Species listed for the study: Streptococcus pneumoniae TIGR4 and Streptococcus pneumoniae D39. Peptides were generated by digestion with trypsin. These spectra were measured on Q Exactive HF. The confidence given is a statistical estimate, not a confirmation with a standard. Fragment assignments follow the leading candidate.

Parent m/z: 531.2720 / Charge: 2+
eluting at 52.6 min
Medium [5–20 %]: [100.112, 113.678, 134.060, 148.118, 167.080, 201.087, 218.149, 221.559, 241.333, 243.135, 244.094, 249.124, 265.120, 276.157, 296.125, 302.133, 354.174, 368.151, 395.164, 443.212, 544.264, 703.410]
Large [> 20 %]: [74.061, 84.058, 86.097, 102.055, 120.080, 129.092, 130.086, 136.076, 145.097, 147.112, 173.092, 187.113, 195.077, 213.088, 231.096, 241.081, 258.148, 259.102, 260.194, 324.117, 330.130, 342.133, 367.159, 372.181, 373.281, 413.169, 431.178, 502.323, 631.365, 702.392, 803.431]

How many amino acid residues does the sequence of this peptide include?
9 residues.

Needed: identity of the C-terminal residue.
Lysine, i.e. K.

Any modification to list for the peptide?
No, nothing to report.

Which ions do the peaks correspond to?
y1 +K 147.112; y2 +L 260.194; y3 +I 373.281; y4 +E 502.323; y5 +E 631.365; y6 +A 702.392; b4 431.178; y1-NH3 130.086; b2-H2O 241.081; b3-H2O 342.133; b4-H2O 413.169; a1 102.055; a2 231.096; internal ETA 302.133; internal AEE 330.130; internal AEEI 443.212; imm(T) 74.061; imm(L/I) 86.097

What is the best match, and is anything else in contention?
{"EETAEEILK": "98%"}

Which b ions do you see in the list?
b4.

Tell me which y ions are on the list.
y1, y2, y3, y4, y5 and y6.

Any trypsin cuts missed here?
No, none.